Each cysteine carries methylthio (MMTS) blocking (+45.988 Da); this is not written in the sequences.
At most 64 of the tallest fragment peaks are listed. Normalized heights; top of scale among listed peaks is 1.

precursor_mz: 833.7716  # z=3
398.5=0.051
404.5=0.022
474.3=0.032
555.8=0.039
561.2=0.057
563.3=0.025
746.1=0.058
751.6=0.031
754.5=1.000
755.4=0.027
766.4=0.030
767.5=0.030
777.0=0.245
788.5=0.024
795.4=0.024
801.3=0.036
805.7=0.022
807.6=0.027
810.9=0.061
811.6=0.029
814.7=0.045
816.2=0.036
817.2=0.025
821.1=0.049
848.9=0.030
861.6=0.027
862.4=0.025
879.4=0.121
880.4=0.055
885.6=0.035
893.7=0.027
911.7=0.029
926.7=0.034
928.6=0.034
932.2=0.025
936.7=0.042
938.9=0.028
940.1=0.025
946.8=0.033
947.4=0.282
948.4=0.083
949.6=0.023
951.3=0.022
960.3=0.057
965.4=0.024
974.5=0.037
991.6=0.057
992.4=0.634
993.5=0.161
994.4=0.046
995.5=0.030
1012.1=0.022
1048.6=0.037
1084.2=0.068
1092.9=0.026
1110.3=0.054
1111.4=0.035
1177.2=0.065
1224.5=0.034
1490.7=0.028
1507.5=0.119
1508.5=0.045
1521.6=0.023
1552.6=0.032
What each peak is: {"b6-H2O": 563.3, "y12++": 754.5, "b8": 766.4, "b14++": 777.0, "y13++": 810.9, "b9": 879.4, "b9 M+1": 880.4, "y8": 947.4, "y8 M+1": 948.4, "b10-H2O": 974.5, "b10": 992.4, "b10 M+1": 993.5, "b19++": 1048.6, "y9": 1110.3, "y9 M+1": 1111.4, "y10": 1224.5, "y12": 1507.5, "y12 M+1": 1508.5, "b14": 1552.6}
First choice: EPVGVVGQIIPWNYPAMMIAWK
Certainty: 0.90
Precursor error: +3.0 ppm | Bonds covered: 7 of 21 | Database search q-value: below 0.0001 | Protein match: Aldehyde dehydrogenase domain-containing protein (BEMITA_LOCUS203, A0AAI8Y605) | Position in protein: 148-169 | Stretches of unproven order: E1-Q8, P11-W12, P15-I19, A20-K22

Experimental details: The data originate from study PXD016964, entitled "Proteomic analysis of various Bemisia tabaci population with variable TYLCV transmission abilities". Sample species: Bemisia tabaci. The sample: material: whole adult insects; medium: cotton seedlings. The protease used was trypsin. Spectra were acquired on LTQ Orbitrap Velos. Fragment tolerance: 0.5 m/z.